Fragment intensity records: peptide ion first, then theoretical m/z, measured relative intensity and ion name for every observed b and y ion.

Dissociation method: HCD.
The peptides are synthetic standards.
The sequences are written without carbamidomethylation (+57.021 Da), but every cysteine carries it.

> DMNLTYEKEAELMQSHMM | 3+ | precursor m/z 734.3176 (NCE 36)
1) 150.0583 (20) "y1+"
2) 247.0747 (77) "b2+"
3) 281.0988 (17) "y2+"
4) 317.1278 (6) "y5++"
5) 361.1176 (100) "b3+"
6) 382.6480 (5) "y6++"
7) 418.1577 (61) "y3+"
8) 474.2017 (17) "b4+"
9) 505.1898 (54) "y4+"
10) 539.2299 (5) "y9++"
11) 575.2494 (11) "b5+"
12) 633.2484 (35) "y5+"
13) 667.7987 (15) "y11++"
14) 732.3200 (7) "y12++"
15) 764.2888 (52) "y6+"
16) 813.8517 (11) "y13++"
17) 864.3755 (21) "y14++"
18) 867.3553 (5) "b7+"
19) 877.3729 (30) "y7+"
20) 977.9390 (17) "y16++"
21) 1006.4155 (14) "y8+"
22) 1077.4526 (14) "y9+"
23) 1124.4928 (8) "b9+"
24) 1206.4951 (14) "y10+"
25) 1324.5725 (8) "b11+"
26) 1334.5901 (5) "y11+"

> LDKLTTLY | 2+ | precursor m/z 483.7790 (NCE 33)
1) 182.0812 (100) "y1+"
2) 229.1183 (5) "b2+"
3) 295.1652 (12) "y2+"
4) 357.2133 (9) "b3+"
5) 396.2129 (1) "y3+"
6) 470.2973 (16) "b4+"
7) 497.2606 (2) "y4+"
8) 571.3450 (9) "b5+"
9) 610.3447 (3) "y5+"
10) 672.3926 (29) "b6+"
11) 738.4396 (7) "y6+"
12) 785.4767 (7) "b7+"
13) 853.4666 (8) "y7+"

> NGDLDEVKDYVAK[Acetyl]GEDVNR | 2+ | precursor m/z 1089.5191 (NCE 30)
1) 172.0717 (19) "b2+"
2) 175.1190 (19) "y1+"
3) 287.0986 (48) "b3+"
4) 289.1619 (10) "y2+"
5) 388.2303 (56) "y3+"
6) 400.1827 (9) "b4+"
7) 503.2572 (28) "y4+"
8) 515.2096 (24) "b5+"
9) 644.2522 (35) "b6+"
10) 689.3213 (86) "y6+"
11) 718.3624 (7) "y12++"
12) 743.3206 (25) "b7+"
13) 832.4179 (19) "y14++"
14) 859.4268 (41) "y7+"
15) 889.9314 (9) "y15++"
16) 930.4639 (100) "y8+"
17) 946.4734 (31) "y16++"
18) 986.4425 (23) "b9+"
19) 1003.9869 (8) "y17++"
20) 1029.5323 (57) "y9+"
21) 1149.5059 (8) "b10+"
22) 1192.5957 (63) "y10+"
23) 1248.5742 (22) "b11+"
24) 1307.6227 (87) "y11+"
25) 1435.7175 (70) "y12+"
26) 1534.7860 (17) "y13+"
27) 1663.8286 (6) "y14+"

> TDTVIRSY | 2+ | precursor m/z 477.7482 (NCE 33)
1) 182.0812 (14) "y1+"
2) 217.0819 (13) "b2+"
3) 269.1132 (7) "y2+"
4) 318.1296 (23) "b3+"
5) 319.1870 (2) "y5++"
6) 417.1980 (4) "b4+"
7) 425.2143 (34) "y3+"
8) 427.2243 (2) "y7++"
9) 538.2984 (95) "y4+"
10) 637.3668 (100) "y5+"
11) 686.3832 (3) "b6+"
12) 738.4145 (2) "y6+"
13) 773.4152 (1) "b7+"
14) 853.4414 (35) "y7+"

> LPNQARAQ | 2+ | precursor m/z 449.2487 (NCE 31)
1) 147.0764 (4) "y1+"
2) 211.1441 (5) "b2+"
3) 374.2146 (6) "y3+"
4) 392.7067 (100) "y7++"
5) 445.2518 (20) "y4+"
6) 573.3104 (24) "y5+"
7) 687.3533 (67) "y6+"
8) 784.4060 (29) "y7+"

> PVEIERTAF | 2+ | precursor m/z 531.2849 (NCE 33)
1) 166.0863 (6) "y1+"
2) 197.1284 (27) "b2+"
3) 326.1711 (12) "b3+"
4) 362.7030 (1) "b6++"
5) 413.2269 (2) "b7++"
6) 439.2551 (1) "b4+"
7) 448.7455 (2) "b8++"
8) 494.2722 (7) "y4+"
9) 623.3148 (14) "y5+"
10) 736.3988 (29) "y6+"
11) 865.4414 (100) "y7+"
12) 896.4836 (2) "b8+"
13) 964.5098 (41) "y8+"

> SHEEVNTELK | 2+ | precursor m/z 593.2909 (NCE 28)
1) 147.1128 (16) "y1+"
2) 225.0982 (99) "b2+"
3) 260.1969 (26) "y2+"
4) 354.1408 (27) "b3+"
5) 389.2395 (2) "y3+"
6) 399.1748 (2) "b7++"
7) 483.1834 (11) "b4+"
8) 490.2871 (4) "y4+"
9) 549.7749 (46) "y9++"
10) 582.2518 (9) "b5+"
11) 604.3301 (10) "y5+"
12) 696.2947 (5) "b6+"
13) 703.3985 (13) "y6+"
14) 797.3424 (6) "b7+"
15) 832.4411 (30) "y7+"
16) 926.3850 (21) "b8+"
17) 961.4836 (100) "y8+"
18) 1039.4691 (9) "b9+"

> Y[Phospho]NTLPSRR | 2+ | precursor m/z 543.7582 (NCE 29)
1) 175.1190 (19) "y1+"
2) 258.1561 (20) "y4++"
3) 314.6981 (17) "y5++"
4) 358.0799 (24) "b2+"
5) 365.2219 (29) "y6++"
6) 418.2521 (6) "y3+"
7) 422.2434 (12) "y7++"
8) 459.1275 (31) "b3+"
9) 515.3049 (100) "y4+"
10) 572.2116 (6) "b4+"
11) 628.3889 (5) "y5+"
12) 912.3975 (9) "b7+"

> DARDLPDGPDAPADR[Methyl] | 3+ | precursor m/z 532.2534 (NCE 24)
1) 189.1346 (4) "y1+"
2) 236.6293 (29) "y4++"
3) 272.1479 (4) "y5++"
4) 334.6718 (4) "b6++"
5) 375.1987 (8) "y3+"
6) 378.1878 (41) "y7++"
7) 406.6985 (15) "y8++"
8) 420.6960 (7) "b8++"
9) 458.1994 (4) "b4+"
10) 469.2223 (2) "b9++"
11) 472.2514 (100) "y4+"
12) 512.7383 (11) "y10++"
13) 526.7358 (18) "b10++"
14) 543.2885 (21) "y5+"
15) 562.2543 (14) "b11++"
16) 571.2834 (52) "b5+"
17) 658.3155 (19) "y6+"
18) 668.3362 (3) "b6+"
19) 755.3682 (10) "y7+"
20) 783.3632 (20) "b7+"
21) 812.3897 (4) "y8+"
22) 840.3846 (36) "b8+"
23) 927.4166 (3) "y9+"
24) 1052.4644 (6) "b10+"
25) 1123.5015 (5) "b11+"

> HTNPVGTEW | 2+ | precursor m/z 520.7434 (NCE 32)
1) 205.0972 (100) "y1+"
2) 225.6084 (4) "b4++"
3) 239.1139 (24) "b2+"
4) 275.1426 (10) "b5++"
5) 303.6534 (2) "b6++"
6) 334.1397 (5) "y2+"
7) 353.1568 (65) "b3+"
8) 450.2096 (14) "b4+"
9) 549.2780 (48) "b5+"
10) 606.2994 (26) "b6+"
11) 688.3301 (4) "y6+"
12) 707.3471 (22) "b7+"
13) 836.3897 (55) "b8+"